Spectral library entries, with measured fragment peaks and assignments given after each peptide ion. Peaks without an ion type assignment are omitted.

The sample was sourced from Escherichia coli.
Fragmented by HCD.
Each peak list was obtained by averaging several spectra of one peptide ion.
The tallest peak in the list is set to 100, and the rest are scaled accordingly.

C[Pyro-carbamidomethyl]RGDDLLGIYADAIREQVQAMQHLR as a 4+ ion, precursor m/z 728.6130
[964.994,100.0] [y16^2],[870.377,98.2] [b8],[883.461,95.5] [y7],[847.943,59.4] [y14^2],[983.462,46.8] [b9]
[700.270,44.8] [b6],[1050.043,31.0] [y18^2],[790.429,30.1] [y13^2],[587.188,29.1] [b5],[755.403,25.4] [y6]
[956.474,16.7] [a9+i],[813.351,16.6] [b7],[955.469,14.9] [a9],[207.113,12.4] [int(YA-CO)],[684.363,11.0] [y5]
[235.108,10.5] [int(YA)],[754.908,9.4] [y12^2],[874.940,8.8] [y15-NH3^2],[435.693,8.2] [b8^2],[643.662,8.2] [y16^3]
[200.103,7.7] [int(QA)],[839.428,7.7] [y14-NH3^2],[553.319,7.7] [y4],[1146.523,7.6] [b10]
Estimated probability: 99%

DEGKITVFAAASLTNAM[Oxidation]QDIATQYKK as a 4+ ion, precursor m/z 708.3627
[120.081,100.0] [imm F],[764.377,53.2] [y13^2],[864.436,43.7] [y15^2],[743.393,39.9] [b7],[481.254,32.9] [b9^2]
[899.953,29.2] [y16^2],[890.461,27.3] [b8],[129.102,27.1] [y1-H2O],[961.499,26.6] [b9],[935.466,22.6] [y17^2]
[738.415,20.9] [y6],[820.920,17.2] [y14^2],[713.852,16.5] [y12^2],[217.083,14.4] [a2],[667.377,14.2] [y5]
[516.774,13.8] [b10^2],[147.113,13.5] [y1],[245.077,12.9] [b2],[445.734,12.7] [b8^2],[851.498,12.6] [y7]
[966.521,12.6] [y8],[855.925,12.5] [y15-NH3^2],[143.082,11.8] [int(AA)],[1094.578,11.5] [y9],[832.433,11.4] [y15-CH4SO^2]
[725.380,11.1] [b7-H2O],[732.375,10.9] [y13-CH4SO^2],[656.833,10.7] [y11^2],[219.113,10.6] [int(FA)],[438.272,10.5] [y3]
[115.087,10.2] [int(AA-CO)],[644.323,10.2] [b6],[136.076,10.1] [imm Y],[855.428,9.7] [y15-H2O^2],[1032.534,9.6] [b10]
[970.991,9.3] [y18^2],[1241.613,8.5] [y10],[890.943,8.2] [y16-H2O^2],[275.208,8.1] [y2],[191.118,7.7] [int(FA-CO)]
[566.328,7.0] [y4],[938.981,7.0] [y18-CH4SO^2],[543.279,6.8] [b5],[867.946,6.8] [y16-CH4SO^2],[872.451,6.7] [b8-H2O]
[186.124,6.5] [int(GK)],[705.336,6.5] [y12-NH3^2],[1312.653,6.5] [y11],[130.086,6.2] [y1-NH3],[621.314,6.1] [y10^2]
[430.195,6.1] [b4],[472.249,5.9] [b9-H2O^2],[1172.593,5.7] [b12-H2O],[788.919,5.7] [y14-CH4SO^2],[290.150,5.3] [int(FAA)]
Estimated probability: 99%